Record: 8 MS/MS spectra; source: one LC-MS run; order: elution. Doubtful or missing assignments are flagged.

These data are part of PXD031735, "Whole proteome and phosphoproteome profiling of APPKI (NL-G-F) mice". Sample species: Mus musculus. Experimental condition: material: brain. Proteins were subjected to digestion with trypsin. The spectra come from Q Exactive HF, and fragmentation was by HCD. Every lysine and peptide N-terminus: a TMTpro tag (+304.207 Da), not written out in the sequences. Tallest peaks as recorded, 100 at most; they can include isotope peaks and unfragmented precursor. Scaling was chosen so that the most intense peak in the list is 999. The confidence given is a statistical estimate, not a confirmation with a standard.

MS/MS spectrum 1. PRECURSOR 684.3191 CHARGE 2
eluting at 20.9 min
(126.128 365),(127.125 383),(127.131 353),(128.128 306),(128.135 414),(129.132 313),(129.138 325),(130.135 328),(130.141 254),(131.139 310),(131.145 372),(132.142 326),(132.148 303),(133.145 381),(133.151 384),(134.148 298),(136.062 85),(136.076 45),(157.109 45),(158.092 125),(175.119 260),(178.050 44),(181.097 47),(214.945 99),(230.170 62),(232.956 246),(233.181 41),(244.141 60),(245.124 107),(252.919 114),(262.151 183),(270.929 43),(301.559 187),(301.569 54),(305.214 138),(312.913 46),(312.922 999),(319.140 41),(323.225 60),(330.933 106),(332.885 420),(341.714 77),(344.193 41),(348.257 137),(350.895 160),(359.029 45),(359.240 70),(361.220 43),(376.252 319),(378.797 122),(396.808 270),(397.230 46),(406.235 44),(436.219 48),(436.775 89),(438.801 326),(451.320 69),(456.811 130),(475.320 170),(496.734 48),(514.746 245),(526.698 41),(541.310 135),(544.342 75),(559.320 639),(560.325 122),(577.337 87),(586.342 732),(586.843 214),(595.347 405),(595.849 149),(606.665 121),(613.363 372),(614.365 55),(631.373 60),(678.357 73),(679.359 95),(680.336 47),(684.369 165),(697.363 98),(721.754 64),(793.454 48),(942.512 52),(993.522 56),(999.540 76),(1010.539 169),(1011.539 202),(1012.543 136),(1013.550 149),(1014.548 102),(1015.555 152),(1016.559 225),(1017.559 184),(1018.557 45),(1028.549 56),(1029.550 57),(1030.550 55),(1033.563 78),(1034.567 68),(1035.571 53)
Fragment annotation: 175.12 y1 +R; 262.15 y2 +S; 361.22 y3 +V; 559.32 y5 +PT; 376.25 b1 +A; 475.32 b2 +V; 157.11 y1-H2O; 158.09 y1-NH3; 244.14 y2-H2O; 245.12 y2-NH3; 344.19 y3-NH3; 541.31 y5-H2O; 544.34 b3-H3PO4; 348.26 a1; 305.21 whole tag; 126.13 reporter ion; 127.13 reporter ion; 127.13 reporter ion; 128.13 reporter ion; 128.14 reporter ion; 129.13 reporter ion; 129.14 reporter ion; 130.14 reporter ion; 130.14 reporter ion; 131.14 reporter ion; 131.15 reporter ion; 132.14 reporter ion; 132.15 reporter ion; 133.15 reporter ion; 133.15 reporter ion; 134.15 reporter ion; 560.33 y5 13C
Rank 1: AVS(+79.97)S(+79.97)PTVSR (prob. 95%)
Modifications: phosphorylation on S3 and phosphorylation on S4; Elemental formula: C45[13C]7H93N13[15N]2O23P2; Error: +1.2 ppm; Explained intensity: 46%; From protein: Tubulin polymerization-promoting protein (Tppp, Q7TQD2); Location: 156-164; Order not shown by the fragments: P5-T6

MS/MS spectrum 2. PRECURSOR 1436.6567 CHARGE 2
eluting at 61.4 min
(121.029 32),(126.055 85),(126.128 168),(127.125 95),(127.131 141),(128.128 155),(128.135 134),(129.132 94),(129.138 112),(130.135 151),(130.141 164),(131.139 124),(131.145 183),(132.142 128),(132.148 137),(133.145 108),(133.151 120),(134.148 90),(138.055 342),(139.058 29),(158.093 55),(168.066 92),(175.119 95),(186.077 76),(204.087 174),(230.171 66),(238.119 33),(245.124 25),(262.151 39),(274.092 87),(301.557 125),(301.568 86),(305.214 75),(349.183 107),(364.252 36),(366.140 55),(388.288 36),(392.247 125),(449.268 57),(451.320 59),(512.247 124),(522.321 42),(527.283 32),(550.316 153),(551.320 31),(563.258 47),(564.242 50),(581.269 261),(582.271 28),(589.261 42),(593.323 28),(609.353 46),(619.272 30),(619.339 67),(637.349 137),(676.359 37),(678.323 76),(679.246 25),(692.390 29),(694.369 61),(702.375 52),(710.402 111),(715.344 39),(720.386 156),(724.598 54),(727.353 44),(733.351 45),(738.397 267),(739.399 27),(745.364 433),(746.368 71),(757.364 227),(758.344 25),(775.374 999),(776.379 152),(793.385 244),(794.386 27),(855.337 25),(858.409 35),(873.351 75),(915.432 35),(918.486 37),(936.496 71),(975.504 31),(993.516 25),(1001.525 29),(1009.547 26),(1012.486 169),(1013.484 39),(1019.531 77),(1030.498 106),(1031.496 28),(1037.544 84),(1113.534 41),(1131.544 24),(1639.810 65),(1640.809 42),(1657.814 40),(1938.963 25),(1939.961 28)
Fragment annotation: 175.12 y1 +R; 262.15 y2 +S; 349.18 y3 +S; 512.25 y4 +Y; 679.25 y5 +S(+79.97); 873.35 y7 +PP; 392.25 b1 +S; 449.27 b2 +G; 550.32 b3 +T; 637.35 b4 +S; 738.40 b5 +T; 936.50 b7 +PT; 1037.54 b8 +T; 158.09 y1-NH3; 245.12 y2-NH3; 581.27 y5-H3PO4; 678.32 y6-H3PO4; 775.37 y7-H3PO4; 855.34 y7-H2O; 1030.50 y10-H3PO4; 1131.54 y11-H3PO4; 619.34 b4-H2O; 720.39 b5-H2O; 918.49 b7-H2O; 1019.53 b8-H2O; 364.25 a1; 522.32 a3; 609.35 a4; 710.40 a5; 1009.55 a8; 305.21 whole tag; 126.13 reporter ion; 127.13 reporter ion; 127.13 reporter ion; 128.13 reporter ion; 128.14 reporter ion; 129.13 reporter ion; 129.14 reporter ion; 130.14 reporter ion; 130.14 reporter ion; 131.14 reporter ion; 131.15 reporter ion; 132.14 reporter ion; 132.15 reporter ion; 133.15 reporter ion; 133.15 reporter ion; 134.15 reporter ion; 551.32 b3 13C; 582.27 y5-H3PO4 13C; 739.40 b5 13C; 776.38 y7-H3PO4 13C; 1031.50 y10-H3PO4 13C
Rank 1: SGTSTPTTPGS(+79.97)TAITPGTPPS(+79.97)YSSR (prob. 35%); alternatively SGTSTPTTPGST(+79.97)AITPGTPPS(+79.97)YSSR (prob. 30%); alternatively SGTSTPTT(+79.97)PGSTAITPGTPPS(+79.97)YSSR (prob. 25%); alternatively SGTSTPTTPGSTAIT(+79.97)PGTPPS(+79.97)YSSR (prob. 5%)
From protein: Microtubule-associated protein 2 (Map2, P20357); Location: 1592-1616

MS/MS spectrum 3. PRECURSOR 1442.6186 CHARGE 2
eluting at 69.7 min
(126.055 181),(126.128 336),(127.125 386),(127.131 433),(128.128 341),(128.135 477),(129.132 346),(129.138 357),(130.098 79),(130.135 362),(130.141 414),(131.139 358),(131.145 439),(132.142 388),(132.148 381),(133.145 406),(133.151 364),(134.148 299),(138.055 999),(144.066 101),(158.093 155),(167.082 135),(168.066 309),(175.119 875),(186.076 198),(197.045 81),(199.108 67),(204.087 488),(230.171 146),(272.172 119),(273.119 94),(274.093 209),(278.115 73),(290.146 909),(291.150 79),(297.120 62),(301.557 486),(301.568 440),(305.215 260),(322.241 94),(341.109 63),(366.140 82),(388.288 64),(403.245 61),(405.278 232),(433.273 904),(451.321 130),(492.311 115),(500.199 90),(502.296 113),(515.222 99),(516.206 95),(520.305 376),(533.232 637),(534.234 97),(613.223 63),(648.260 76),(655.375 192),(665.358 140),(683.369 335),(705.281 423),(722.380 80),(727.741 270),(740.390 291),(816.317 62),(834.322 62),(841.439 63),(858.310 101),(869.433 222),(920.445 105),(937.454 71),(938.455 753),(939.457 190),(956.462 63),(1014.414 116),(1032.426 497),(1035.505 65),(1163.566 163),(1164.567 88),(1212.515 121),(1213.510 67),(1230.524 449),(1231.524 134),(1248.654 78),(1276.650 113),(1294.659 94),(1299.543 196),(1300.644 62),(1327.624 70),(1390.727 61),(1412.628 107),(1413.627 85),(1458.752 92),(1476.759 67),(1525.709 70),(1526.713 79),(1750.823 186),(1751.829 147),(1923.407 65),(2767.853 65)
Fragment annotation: 175.12 y1 +R; 290.15 y2 +D; 533.23 y4 +QD; 648.26 y5 +D; 705.28 y6 +G; 834.32 y7 +E; 1032.43 y9 +PT; 1230.52 y11 +PT; 433.27 b1 +Q; 520.31 b2 +S; 683.37 b3 +Y; 740.39 b4 +G; 869.43 b5 +E; 158.09 y1-NH3; 273.12 y2-NH3; 515.22 y4-H2O; 516.21 y4-NH3; 816.32 y7-H2O; 1014.41 y9-H2O; 1212.52 y11-H2O; 1299.54 y12-H3PO4; 1412.63 y13-H3PO4; 1525.71 y14-H3PO4; 1750.82 y16-H3PO4; 502.30 b2-H2O; 665.36 b3-H2O; 722.38 b4-H2O; 938.46 b6-H3PO4; 1035.51 b7-H3PO4; 1163.57 b8-H3PO4; 1276.65 b9-H3PO4; 405.28 a1; 492.31 a2; 655.38 a3; 841.44 a5; 199.11 int(PT); 500.20 int(PTEGD); 305.22 whole tag; 126.13 reporter ion; 127.13 reporter ion; 127.13 reporter ion; 128.13 reporter ion; 128.14 reporter ion; 129.13 reporter ion; 129.14 reporter ion; 130.14 reporter ion; 130.14 reporter ion; 131.14 reporter ion; 131.15 reporter ion; 132.14 reporter ion; 132.15 reporter ion; 133.15 reporter ion; 133.15 reporter ion; 134.15 reporter ion; 291.15 y2 13C; 534.23 y4 13C; 939.46 b6-H3PO4 13C; 1164.57 b8-H3PO4 13C; 1213.51 y11-H2O 13C; 1231.52 y11 13C; 1413.63 y13-H3PO4 13C; 1526.71 y14-H3PO4 13C; 1751.83 y16-H3PO4 13C
Rank 1: QSYGES(+79.97)PQLLS(+79.97)PTPTEGDQDDR (prob. 85%); alternatively QSYGES(+79.97)PQLLSPT(+79.97)PTEGDQDDR (prob. 15%)
Modifications: phosphorylation on S6 and phosphorylation on S11; Elemental formula: C108[13C]7H181N29[15N]2O51P2; Error: +1.8 ppm; Explained intensity: 74%; Order not shown by the fragments: S6-S11, P12-T13, P14-T15, Q19-D20

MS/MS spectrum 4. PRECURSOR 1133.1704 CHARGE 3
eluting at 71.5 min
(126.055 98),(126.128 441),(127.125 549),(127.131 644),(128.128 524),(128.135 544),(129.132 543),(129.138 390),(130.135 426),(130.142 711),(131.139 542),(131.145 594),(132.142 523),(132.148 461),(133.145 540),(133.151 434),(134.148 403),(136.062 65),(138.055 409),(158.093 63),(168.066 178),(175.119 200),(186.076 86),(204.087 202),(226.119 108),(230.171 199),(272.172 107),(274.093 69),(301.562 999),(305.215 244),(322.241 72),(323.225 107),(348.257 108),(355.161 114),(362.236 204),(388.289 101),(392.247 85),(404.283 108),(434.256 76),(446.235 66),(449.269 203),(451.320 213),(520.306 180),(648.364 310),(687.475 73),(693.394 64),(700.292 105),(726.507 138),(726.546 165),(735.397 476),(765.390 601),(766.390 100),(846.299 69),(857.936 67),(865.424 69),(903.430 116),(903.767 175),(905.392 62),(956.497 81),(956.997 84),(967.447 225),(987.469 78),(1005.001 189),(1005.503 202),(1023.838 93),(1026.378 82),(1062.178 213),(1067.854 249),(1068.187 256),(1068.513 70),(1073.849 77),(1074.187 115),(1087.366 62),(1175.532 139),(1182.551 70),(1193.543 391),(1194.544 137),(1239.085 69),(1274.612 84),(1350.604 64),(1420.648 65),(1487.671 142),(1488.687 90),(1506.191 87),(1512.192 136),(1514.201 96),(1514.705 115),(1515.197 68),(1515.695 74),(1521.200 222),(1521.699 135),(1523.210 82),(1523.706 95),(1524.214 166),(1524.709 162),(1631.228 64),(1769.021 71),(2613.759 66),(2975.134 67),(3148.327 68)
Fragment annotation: 765.39 y7; 967.45 y9 +SD; 1193.54 y11 +PE; 362.24 b1 +G; 449.27 b2 +S; 520.31 b3 +A; 648.36 b4 +Q; 735.40 b5 +S; 1175.53 y11-H2O; 1487.67 y14-H3PO4; 857.94 b14-H3PO4²⁺; 355.16 int(PQE); 700.29 int(PESDRD); 305.22 whole tag; 126.13 reporter ion; 127.13 reporter ion; 127.13 reporter ion; 128.13 reporter ion; 128.14 reporter ion; 129.13 reporter ion; 129.14 reporter ion; 130.14 reporter ion; 130.14 reporter ion; 131.14 reporter ion; 131.15 reporter ion; 132.14 reporter ion; 132.15 reporter ion; 133.15 reporter ion; 133.15 reporter ion; 134.15 reporter ion; 766.39 y7 13C; 1194.54 y11 13C; 1488.69 y14-H3PO4 13C
Rank 1: GSAQSPQET(+79.97)GEISRPQS(+79.97)PESDRDIFGAS (prob. 60%); alternatively GSAQSPQETGEIS(+79.97)RPQS(+79.97)PESDRDIFGAS (prob. 25%); alternatively GSAQS(+79.97)PQETGEISRPQS(+79.97)PESDRDIFGAS (prob. 5%)
From protein: Voltage-gated delayed rectifier potassium channel KCNH1 (Kcnh1, Q60603); Location: 962-989

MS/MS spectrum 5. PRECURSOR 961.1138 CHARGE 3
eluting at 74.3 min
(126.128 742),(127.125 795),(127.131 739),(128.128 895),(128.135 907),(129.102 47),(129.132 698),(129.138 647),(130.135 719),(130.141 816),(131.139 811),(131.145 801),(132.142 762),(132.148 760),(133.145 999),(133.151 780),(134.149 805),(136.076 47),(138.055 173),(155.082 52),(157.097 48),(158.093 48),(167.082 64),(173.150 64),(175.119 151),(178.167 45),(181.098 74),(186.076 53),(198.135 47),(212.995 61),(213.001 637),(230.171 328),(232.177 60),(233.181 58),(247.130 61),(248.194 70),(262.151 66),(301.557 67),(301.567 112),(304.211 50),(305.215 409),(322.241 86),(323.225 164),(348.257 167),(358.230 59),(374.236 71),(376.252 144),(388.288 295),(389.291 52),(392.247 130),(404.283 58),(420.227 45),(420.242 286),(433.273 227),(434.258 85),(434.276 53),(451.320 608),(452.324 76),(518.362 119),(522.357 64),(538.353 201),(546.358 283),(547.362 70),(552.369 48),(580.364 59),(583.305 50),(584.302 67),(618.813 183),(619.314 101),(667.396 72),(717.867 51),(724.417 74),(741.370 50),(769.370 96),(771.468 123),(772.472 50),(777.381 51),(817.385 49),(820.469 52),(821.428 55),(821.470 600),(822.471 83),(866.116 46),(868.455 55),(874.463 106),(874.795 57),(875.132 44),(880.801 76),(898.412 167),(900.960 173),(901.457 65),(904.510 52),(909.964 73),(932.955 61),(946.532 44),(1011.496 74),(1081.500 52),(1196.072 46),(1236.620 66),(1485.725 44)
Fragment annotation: 451.32 y1 +K; 538.35 y2 +S; 667.40 y3 +E; 724.42 y4 +G; 821.47 y5 +P; 420.24 b1 +D; 583.31 b2 +Y; 769.37 b4 +GE; 898.41 b5 +E; 1011.50 b6 +L; 584.30 b7²⁺ +R; 904.51 y6-H3PO4; 1236.62 b8-H3PO4; 618.81 b8-H3PO4²⁺; 392.25 a1; 741.37 a4; 136.08 imm(Y); 305.22 whole tag; 126.13 reporter ion; 127.13 reporter ion; 127.13 reporter ion; 128.13 reporter ion; 128.14 reporter ion; 129.13 reporter ion; 129.14 reporter ion; 130.14 reporter ion; 130.14 reporter ion; 131.14 reporter ion; 131.15 reporter ion; 132.14 reporter ion; 132.15 reporter ion; 133.15 reporter ion; 133.15 reporter ion; 134.15 reporter ion; 452.32 y1 13C; 619.31 b8-H3PO4²⁺ 13C; 822.47 y5 13C
Rank 1: DYGEELRS(+79.97)PM(+15.99)TSLT(+79.97)PGESK (prob. 85%); alternatively DYGEELRS(+79.97)PM(+15.99)TS(+79.97)LTPGESK (prob. 5%)
Modifications: phosphorylation on S8, oxidation on M10 and phosphorylation on T14; Elemental formula: C104[13C]14H193N25[15N]4O47P2S; Error: +1.6 ppm; Explained intensity: 73%; From protein: Synaptotagmin-11 (Syt11, Q9R0N3); Location: 126-144; Order not shown by the fragments: G3-E4, S8-T14

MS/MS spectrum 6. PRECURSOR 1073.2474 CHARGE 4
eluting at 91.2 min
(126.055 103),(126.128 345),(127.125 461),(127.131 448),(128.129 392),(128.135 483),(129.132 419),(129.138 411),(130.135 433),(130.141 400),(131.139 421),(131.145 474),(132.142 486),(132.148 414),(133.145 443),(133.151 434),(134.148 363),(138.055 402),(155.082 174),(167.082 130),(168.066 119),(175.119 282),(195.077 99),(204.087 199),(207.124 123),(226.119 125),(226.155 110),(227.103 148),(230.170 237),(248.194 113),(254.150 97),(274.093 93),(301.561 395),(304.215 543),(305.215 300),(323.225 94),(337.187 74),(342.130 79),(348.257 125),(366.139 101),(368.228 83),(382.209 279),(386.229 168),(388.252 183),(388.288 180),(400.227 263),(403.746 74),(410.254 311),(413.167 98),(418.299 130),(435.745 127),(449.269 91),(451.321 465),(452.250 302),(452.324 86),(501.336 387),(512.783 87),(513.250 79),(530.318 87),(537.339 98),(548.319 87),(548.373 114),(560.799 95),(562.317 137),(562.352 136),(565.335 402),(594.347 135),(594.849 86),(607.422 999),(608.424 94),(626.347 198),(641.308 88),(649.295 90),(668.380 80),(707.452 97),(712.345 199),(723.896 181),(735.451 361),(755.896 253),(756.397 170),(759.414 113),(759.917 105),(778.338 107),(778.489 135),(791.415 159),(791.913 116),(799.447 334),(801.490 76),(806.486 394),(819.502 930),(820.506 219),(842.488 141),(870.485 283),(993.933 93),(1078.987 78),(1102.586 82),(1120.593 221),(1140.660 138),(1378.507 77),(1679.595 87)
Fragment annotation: 175.12 y1 +R; 607.42 y2 +K; 304.22 y2²⁺; 819.50 y4 +PD; 410.25 y4²⁺; 1120.59 y7 +GED; 560.80 y7²⁺; 452.25 b1 +M(+15.99); 565.34 b2 +L; 799.45 b4 +PH; 400.23 b4²⁺; 870.49 b5 +A; 435.75 b5²⁺; 512.78 b7²⁺ +PG; 562.32 b8²⁺ +V; 626.35 b9²⁺ +Q; 755.90 b11²⁺ +MQ; 791.42 b12²⁺ +A; 801.49 y4-H2O; 1102.59 y7-H2O; 993.93 y15-H3PO4²⁺; 1078.99 y17-H3PO4²⁺; 501.34 b2-CH4SO; 735.45 b4-CH4SO; 806.49 b5-CH4SO; 537.34 a2; 842.49 a5; 155.08 int(PG); 226.12 int(APG); 227.10 int(PE); 254.15 int(PGV); 342.13 int(PED); 382.21 int(PGVQ); 413.17 int(PEDA); 513.25 int(PGVQM); 641.31 int(PGVQMQ); 649.30 int(PEDAVH); 305.22 whole tag; 126.13 reporter ion; 127.13 reporter ion; 127.13 reporter ion; 128.13 reporter ion; 128.14 reporter ion; 129.13 reporter ion; 129.14 reporter ion; 130.14 reporter ion; 130.14 reporter ion; 131.14 reporter ion; 131.15 reporter ion; 132.14 reporter ion; 132.15 reporter ion; 133.15 reporter ion; 133.15 reporter ion; 134.15 reporter ion; 608.42 y2 13C; 756.40 b11²⁺ 13C; 791.91 b12²⁺ 13C; 820.51 y4 13C
Rank 1: M(+15.99)LPHAPGVQMQAIPEDAVHEDS(+79.97)GDEDGEDPDKR (prob. 99%)
Modifications: oxidation on M1 and phosphorylation on S22; Elemental formula: C164[13C]14H280N45[15N]4O67PS2; Error: +1.5 ppm; Explained intensity: 74%; From protein: Histone deacetylase 2 (Hdac2, P70288); Location: 373-405; Order not shown by the fragments: P3-H4, P6-G7, M10-Q11, I13-D26, G27-D29, P30-D31

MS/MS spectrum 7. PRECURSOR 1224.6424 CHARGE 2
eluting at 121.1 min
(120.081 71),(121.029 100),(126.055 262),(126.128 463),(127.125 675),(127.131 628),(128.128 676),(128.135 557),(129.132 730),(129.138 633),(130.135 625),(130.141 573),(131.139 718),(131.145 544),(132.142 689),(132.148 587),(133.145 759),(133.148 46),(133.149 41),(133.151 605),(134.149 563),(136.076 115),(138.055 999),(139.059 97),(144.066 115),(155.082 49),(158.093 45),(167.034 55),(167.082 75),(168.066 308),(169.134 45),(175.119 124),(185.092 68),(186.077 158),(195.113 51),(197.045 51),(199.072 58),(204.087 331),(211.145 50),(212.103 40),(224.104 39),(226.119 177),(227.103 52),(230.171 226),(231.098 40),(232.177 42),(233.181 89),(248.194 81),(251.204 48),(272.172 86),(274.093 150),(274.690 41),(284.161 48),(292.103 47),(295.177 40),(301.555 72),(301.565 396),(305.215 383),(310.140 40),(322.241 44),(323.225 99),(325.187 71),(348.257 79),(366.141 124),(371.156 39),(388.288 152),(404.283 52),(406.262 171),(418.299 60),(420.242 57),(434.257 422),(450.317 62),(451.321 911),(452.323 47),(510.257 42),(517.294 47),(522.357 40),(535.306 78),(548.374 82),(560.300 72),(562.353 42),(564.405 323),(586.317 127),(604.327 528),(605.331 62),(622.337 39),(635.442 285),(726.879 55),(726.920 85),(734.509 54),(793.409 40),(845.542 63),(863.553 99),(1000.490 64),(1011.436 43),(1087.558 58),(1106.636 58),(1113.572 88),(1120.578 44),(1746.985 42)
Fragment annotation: 451.32 y1 +K; 564.41 y2 +L; 635.44 y3 +A; 734.51 y4 +V; 863.55 y5 +E; 1106.64 y7 +QD; 1746.99 y13; 434.26 b1 +E; 535.31 b2 +T; 845.54 y5-H2O; 517.29 b2-H2O; 604.33 b3-H3PO4; 1011.44 b6-H2O; 406.26 a1; 305.22 whole tag; 126.13 reporter ion; 127.13 reporter ion; 127.13 reporter ion; 128.13 reporter ion; 128.14 reporter ion; 129.13 reporter ion; 129.14 reporter ion; 130.14 reporter ion; 130.14 reporter ion; 131.14 reporter ion; 131.15 reporter ion; 132.14 reporter ion; 132.15 reporter ion; 133.15 reporter ion; 133.15 reporter ion; 133.15 reporter ion; 133.15 reporter ion; 134.15 reporter ion; 452.32 y1 13C; 605.33 b3-H3PO4 13C
Rank 1: ETS(+79.97)PETSLIQDEVALK (prob. 95%)
Modifications: phosphorylation on S3; Elemental formula: C91[13C]14H177N20[15N]4O39P; Error: +0.4 ppm; Explained intensity: 67%; From protein: Microtubule-associated protein 2 (Map2, P20357); Location: 1159-1174; Order not shown by the fragments: P4-I9, Q10-D11

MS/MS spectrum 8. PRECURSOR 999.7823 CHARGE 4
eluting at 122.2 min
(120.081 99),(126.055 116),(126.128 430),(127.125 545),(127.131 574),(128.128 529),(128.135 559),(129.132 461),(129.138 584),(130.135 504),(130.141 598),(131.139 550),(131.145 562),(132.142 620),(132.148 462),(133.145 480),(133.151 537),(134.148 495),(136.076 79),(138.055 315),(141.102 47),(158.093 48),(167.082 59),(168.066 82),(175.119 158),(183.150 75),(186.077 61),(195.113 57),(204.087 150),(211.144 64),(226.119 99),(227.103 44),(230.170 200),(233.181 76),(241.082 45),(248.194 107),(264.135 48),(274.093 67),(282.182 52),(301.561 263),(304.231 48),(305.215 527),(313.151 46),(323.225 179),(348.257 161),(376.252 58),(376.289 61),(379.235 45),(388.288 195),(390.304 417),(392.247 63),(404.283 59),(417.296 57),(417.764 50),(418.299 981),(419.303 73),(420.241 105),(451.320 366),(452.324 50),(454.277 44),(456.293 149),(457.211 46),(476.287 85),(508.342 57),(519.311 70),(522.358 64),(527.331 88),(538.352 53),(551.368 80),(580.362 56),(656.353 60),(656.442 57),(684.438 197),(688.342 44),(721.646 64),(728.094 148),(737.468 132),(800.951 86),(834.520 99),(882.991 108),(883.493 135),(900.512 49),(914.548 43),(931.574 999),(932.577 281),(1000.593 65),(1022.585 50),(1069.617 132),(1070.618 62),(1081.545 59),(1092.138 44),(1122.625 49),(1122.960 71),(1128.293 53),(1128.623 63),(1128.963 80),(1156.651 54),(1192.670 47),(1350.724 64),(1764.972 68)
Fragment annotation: 175.12 y1 +R; 456.29 y4 +PLA; 527.33 y5 +A; 737.47 y7 +PI; 834.52 y8 +P; 417.76 y8²⁺; 931.57 y9 +P; 1192.67 y12 +SSS; 418.30 b1 +L; 551.37 b5²⁺; 158.09 y1-NH3; 914.55 y9-NH3; 390.30 a1; 282.18 int(PIA); 379.24 int(PPIA); 476.29 int(PPPIA); 684.44 int(PPGK); 120.08 imm(F); 305.22 whole tag; 126.13 reporter ion; 127.13 reporter ion; 127.13 reporter ion; 128.13 reporter ion; 128.14 reporter ion; 129.13 reporter ion; 129.14 reporter ion; 130.14 reporter ion; 130.14 reporter ion; 131.14 reporter ion; 131.15 reporter ion; 132.14 reporter ion; 132.15 reporter ion; 133.15 reporter ion; 133.15 reporter ion; 134.15 reporter ion; 419.30 b1 13C; 932.58 y9 13C
Rank 1: LPPGKPGVGDVS(+79.97)RPFS(+79.97)PPIHSSSPPPIAPLAR (prob. 65%); alternatively LPPGKPGVGDVSRPFS(+79.97)PPIHSSS(+79.97)PPPIAPLAR (prob. 10%); alternatively LPPGKPGVGDVS(+79.97)RPFSPPIHSSS(+79.97)PPPIAPLAR (prob. 5%); alternatively something unlisted (prob. 20%)